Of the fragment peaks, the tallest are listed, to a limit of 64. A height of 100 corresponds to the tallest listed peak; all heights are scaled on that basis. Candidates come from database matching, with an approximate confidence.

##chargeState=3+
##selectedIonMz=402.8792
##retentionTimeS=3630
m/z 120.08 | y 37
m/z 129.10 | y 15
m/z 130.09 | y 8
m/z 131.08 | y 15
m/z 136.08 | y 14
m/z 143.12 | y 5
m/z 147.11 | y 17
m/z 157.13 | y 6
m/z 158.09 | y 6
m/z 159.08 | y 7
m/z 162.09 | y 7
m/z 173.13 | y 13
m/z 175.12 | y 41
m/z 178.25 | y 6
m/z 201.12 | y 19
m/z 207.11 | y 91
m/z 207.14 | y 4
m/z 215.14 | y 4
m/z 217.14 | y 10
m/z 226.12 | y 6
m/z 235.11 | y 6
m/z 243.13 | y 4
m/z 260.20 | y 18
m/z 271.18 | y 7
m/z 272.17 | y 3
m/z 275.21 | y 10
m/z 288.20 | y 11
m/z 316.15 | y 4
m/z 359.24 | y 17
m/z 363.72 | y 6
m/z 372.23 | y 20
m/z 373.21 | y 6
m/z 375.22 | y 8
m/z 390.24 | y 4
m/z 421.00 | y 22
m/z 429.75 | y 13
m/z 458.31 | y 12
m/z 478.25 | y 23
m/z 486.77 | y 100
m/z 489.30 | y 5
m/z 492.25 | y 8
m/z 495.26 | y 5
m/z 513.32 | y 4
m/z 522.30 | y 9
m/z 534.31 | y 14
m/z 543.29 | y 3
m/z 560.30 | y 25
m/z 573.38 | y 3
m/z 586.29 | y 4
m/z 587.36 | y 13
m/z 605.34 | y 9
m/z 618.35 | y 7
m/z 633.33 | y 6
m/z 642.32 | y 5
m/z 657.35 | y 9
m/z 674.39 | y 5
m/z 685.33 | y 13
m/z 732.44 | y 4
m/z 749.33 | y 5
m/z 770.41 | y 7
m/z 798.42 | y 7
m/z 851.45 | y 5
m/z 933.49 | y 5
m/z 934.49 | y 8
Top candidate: SFNDREVAIR (confidence 99%)
Modified residues: none
Chemical formula: C51H83N17O17
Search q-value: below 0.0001
Taxon: Caenorhabditis elegans
Measured neutral mass: 1205.616 Da
Stretches of unproven order: none
Peak annotations: y8 2+ 486.77 | a2 207.11 | y1 175.12 | immonium F 120.08 | y9 2+ 560.30 | y8-NH3 2+ 478.25 | y6 2+ 372.23 | y3 359.24 | y7 2+ 429.75 | y5 587.36 | y4 458.31 | y2 288.20 | y2-NH3 271.18 | y1-NH3 158.09 | b2 235.11 | y6-NH3 2+ 363.72 | b6 749.33
Probable co-eluting peptide: SAISDIEVDKK (3+), giving y1 147.11 | b2 159.08 | y2 275.21 | y3 390.24 | y4 489.30 | y5 618.35 | y8 933.49

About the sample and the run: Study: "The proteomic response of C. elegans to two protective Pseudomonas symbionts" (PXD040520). Taxon: Caenorhabditis elegans. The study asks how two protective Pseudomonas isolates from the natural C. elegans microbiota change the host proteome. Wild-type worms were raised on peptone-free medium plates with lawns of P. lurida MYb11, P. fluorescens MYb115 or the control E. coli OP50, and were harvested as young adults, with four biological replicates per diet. Conditions of this sample: material: whole body; genotype: wild type; treatment: Pseudomonas lurida MYb11; time: 12 h post L4 (young adult); medium: peptone-free medium plates. Proteins were subjected to digestion with trypsin. Data were collected with HCD fragmentation on Orbitrap Fusion Lumos.